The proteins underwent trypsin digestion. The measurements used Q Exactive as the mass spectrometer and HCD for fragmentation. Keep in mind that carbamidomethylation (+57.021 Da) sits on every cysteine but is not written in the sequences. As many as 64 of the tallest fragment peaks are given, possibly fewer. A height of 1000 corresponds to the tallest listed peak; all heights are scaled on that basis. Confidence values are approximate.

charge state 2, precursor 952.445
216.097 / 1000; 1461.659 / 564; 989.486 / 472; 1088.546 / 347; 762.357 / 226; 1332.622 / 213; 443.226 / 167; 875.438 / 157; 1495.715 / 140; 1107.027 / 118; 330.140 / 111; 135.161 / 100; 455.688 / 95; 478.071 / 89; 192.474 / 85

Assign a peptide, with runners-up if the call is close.
1) NTNIEDEVNLCQEVAR (very strong)

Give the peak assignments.
ion	m/z
b2	216.097
b3	330.140
b4	443.226
y6	762.357
y7	875.438
y8	989.486
y9	1088.546
y11	1332.622
y12	1461.659

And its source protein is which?
valine--tRNA ligase (TRIADDRAFT_21001, B3RP34, Trichoplax adhaerens), residues 896 to 911.

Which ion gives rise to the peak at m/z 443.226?
The signal at m/z 443.226 is annotated b4: the first 4 residues (NTNI), charge 1+.

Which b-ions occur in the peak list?
b2, b3 and b4.